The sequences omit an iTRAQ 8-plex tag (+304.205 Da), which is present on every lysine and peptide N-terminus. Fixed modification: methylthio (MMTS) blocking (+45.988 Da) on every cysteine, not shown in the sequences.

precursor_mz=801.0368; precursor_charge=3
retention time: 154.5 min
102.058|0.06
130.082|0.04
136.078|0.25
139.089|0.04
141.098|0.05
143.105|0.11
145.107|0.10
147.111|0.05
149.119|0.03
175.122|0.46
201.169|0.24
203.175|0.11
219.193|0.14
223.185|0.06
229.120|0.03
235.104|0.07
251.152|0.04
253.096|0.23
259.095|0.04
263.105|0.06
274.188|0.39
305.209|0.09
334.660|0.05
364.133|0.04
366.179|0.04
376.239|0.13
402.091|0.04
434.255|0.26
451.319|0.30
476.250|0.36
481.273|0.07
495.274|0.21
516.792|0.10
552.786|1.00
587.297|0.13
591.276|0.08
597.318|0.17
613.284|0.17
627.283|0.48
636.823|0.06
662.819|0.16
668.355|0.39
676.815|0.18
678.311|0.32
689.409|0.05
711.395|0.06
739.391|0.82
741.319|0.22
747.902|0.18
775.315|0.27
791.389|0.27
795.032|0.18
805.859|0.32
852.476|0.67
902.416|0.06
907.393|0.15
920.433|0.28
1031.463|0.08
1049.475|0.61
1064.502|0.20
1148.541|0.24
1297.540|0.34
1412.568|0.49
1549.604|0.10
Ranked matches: {"EYAALHDCVEEISDSVDR": 0.99}
Molecular formula: C93[13C]7H157N26[15N]O37S2
Calculated mass: 2400.0880 Da
Explained intensity: 67%
Bonds covered: 14 of 17
Neutral mass: 2400.089 Da
Order taken from the database: S15-R18
Fragment assignments:
102.058|0.06 ?
130.082|0.04 ?
136.078|0.25 immonium Y
139.089|0.04 ?
141.098|0.05 ?
143.105|0.11 ?
145.107|0.10 ?
147.111|0.05 ?
149.119|0.03 ?
175.122|0.46 ?
201.169|0.24 ?
203.175|0.11 ?
219.193|0.14 ?
223.185|0.06 ?
229.120|0.03 int VE
235.104|0.07 ?
251.152|0.04 int LH
253.096|0.23 int HD
259.095|0.04 ?
263.105|0.06 ?
274.188|0.39 ?
305.209|0.09 ?
334.660|0.05 ?
364.133|0.04 ?
366.179|0.04 int LHD
376.239|0.13 ?
402.091|0.04 int HDC
434.255|0.26 b1
451.319|0.30 ?
476.250|0.36 y4
481.273|0.07 ?
495.274|0.21 b6 2+
516.792|0.10 ?
552.786|1.00 b7 2+
587.297|0.13 ?
591.276|0.08 y5
597.318|0.17 b2
613.284|0.17 ?
627.283|0.48 b8 2+
636.823|0.06 ?
662.819|0.16 ?
668.355|0.39 b3
676.815|0.18 b9 2+
678.311|0.32 y6
689.409|0.05 ?
711.395|0.06 a4
739.391|0.82 b4
741.319|0.22 ?
747.902|0.18 ?
775.315|0.27 y13 2+
791.389|0.27 y7
795.032|0.18 precursor-H2O 3+
805.859|0.32 b11 2+
852.476|0.67 b5
902.416|0.06 y8-H2O
907.393|0.15 ?
920.433|0.28 y8
1031.463|0.08 y9-H2O
1049.475|0.61 y9
1064.502|0.20 ?
1148.541|0.24 y10
1297.540|0.34 y11
1412.568|0.49 y12
1549.604|0.10 ?

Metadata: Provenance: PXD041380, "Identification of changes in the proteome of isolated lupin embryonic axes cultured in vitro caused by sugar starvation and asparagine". Species listed for the study: Lupinus albus and Lupinus mutabilis. The study asks how sugar starvation and asparagine feeding change the proteome of lupin embryonic axes, with a focus on lipid breakdown, peroxisomes and autophagy. Embryonic axes of white lupin and Andean lupin were isolated from imbibed seeds and cultured for 96 h in the dark on Heller medium with or without 60 mM sucrose, each with or without 35 mM asparagine. Proteins were compared by multiplexed iTRAQ labelling in three independent experiments. Cleaved with trypsin. Instrument for these spectra: Q Exactive.